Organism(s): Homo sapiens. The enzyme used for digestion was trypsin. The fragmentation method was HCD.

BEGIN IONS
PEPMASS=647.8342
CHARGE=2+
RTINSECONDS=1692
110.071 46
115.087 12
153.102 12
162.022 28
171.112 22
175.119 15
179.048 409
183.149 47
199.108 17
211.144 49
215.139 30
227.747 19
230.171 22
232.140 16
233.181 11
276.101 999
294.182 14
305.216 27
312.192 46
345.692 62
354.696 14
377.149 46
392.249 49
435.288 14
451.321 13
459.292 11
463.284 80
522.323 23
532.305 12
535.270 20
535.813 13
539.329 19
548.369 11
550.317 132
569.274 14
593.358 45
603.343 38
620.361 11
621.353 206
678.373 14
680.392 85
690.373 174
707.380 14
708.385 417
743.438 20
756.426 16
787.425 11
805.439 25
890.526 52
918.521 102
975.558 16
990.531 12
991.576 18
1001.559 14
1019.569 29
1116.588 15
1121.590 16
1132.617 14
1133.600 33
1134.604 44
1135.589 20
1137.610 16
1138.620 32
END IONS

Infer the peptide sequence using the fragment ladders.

The 2+ precursor ion, m/z 647.8342, has neutral mass 1293.654 Da.

y ions, from the C-terminus, starting at water plus a proton (19.018):
y1 179.048: +160.030 = C(+57.02)
y2 276.101: +97.053 = P
y3 377.149: +101.048 = T
Last y -> MH+ (whole peptide): 917.51 = a gap, left open

b series (read from the N-terminus; start 1.007, a proton):
b1 392.249: +391.242 = S with the terminal +304.21
b2 463.284: +71.035 = A
b3 550.317: +87.033 = S
b4 621.353: +71.036 = A
b5 708.385: +87.032 = S
b6 805.439: +97.054 = P
b7 918.521: +113.082 = L/I
b8 1019.569: +101.048 = T
Step from the final b ion to the whole peptide (MH+ - H2O): 257.08 = a gap that fits C(+57.02) + P, or E + Q (order open)

The matching peptide is (tmtpro)-SASASPLTPC(cam); 1293.656 Da is its calculated mass. These steps cannot tell L from I.

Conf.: 0.99
Fragment matches: y2 at 276.10 | b5 at 708.39 | y1 at 179.05 | b4 at 621.35 | b5-18 at 690.37 | b3 at 550.32 | b7 at 918.52 | a5 at 680.39 | b2 at 463.28 | a7 at 890.53 | int(PL) at 211.14 | b1 at 392.25 | int(PL-28) at 183.15 | int(PLT) at 312.19 | y3 at 377.15 | a4 at 593.36 | b4-18 at 603.34 | int(LT) at 215.14 | b8 at 1019.57 | intact tag at 305.22 | b6 at 805.44 | a3 at 522.32 | int(TP-28) at 171.11 | a8 at 991.58 | int(TP) at 199.11 | y5-18 at 569.27 | a2 at 435.29 | int(PLT-18) at 294.18 | b8-18 at 1001.56 | b3-18 at 532.31 | b6-18 at 787.43